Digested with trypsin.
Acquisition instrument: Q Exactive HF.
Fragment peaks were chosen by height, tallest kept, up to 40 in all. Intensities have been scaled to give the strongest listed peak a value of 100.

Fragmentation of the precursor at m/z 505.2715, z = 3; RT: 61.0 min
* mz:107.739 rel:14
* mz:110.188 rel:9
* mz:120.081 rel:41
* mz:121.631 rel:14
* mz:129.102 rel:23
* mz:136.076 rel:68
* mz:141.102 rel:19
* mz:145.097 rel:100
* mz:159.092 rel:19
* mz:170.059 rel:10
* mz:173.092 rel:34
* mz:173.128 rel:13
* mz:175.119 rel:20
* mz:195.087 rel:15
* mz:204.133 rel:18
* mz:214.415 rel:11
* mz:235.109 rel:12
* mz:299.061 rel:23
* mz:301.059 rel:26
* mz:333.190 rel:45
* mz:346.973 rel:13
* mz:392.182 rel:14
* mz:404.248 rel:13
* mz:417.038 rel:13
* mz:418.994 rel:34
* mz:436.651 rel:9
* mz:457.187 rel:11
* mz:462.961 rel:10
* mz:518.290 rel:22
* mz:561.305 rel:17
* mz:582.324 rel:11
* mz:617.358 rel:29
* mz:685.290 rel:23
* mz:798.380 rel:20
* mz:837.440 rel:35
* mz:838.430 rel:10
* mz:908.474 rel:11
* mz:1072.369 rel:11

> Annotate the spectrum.
204.133 = y2 | 404.248 = y4 | 518.290 = y5 | 617.358 = y6 | 685.290 = b6 | 798.380 = b7 | 129.102 = y1-H2O | 235.109 = a2 | 120.081 = immonium F

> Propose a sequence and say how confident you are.
DFGHIDIVVNTVGK
ID confidence: 99%
Could also be: none

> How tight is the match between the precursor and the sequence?
Error in ppm: -0.6 (calculated m/z 505.2718).